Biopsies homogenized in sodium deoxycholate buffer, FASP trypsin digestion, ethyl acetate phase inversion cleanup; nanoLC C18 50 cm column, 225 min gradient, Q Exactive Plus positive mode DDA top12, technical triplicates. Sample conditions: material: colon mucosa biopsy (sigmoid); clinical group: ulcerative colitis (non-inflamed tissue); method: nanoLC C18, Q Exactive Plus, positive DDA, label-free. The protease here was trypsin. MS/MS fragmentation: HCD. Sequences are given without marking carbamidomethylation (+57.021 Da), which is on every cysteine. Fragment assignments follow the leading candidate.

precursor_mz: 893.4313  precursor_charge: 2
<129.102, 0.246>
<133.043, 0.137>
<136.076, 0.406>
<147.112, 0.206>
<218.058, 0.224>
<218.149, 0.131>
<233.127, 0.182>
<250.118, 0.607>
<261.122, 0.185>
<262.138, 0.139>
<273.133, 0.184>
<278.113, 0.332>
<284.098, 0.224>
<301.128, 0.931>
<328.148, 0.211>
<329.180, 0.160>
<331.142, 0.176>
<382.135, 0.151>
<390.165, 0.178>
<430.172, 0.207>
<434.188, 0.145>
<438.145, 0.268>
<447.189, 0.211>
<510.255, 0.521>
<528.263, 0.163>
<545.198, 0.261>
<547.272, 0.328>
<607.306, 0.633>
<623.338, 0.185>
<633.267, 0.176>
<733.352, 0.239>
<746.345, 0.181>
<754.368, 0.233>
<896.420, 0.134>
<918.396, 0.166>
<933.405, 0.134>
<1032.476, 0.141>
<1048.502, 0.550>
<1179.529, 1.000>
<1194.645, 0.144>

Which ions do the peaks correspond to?
147.112 -> y1, 218.149 -> y2, 510.255 -> y4, 607.306 -> y5, 754.368 -> y6, 301.128 -> b2, 430.172 -> b3, 545.198 -> b4, 933.405 -> b8, 1032.476 -> b9, 129.102 -> y1-H2O, 329.180 -> y3-H2O, 273.133 -> a2, 233.127 -> PY-CO internal, 261.122 -> PY internal, 382.135 -> HED internal, 390.165 -> PYE internal, 136.076 -> Y immonium

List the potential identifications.
#1 YHEDIFGAVFPYEAK | 99%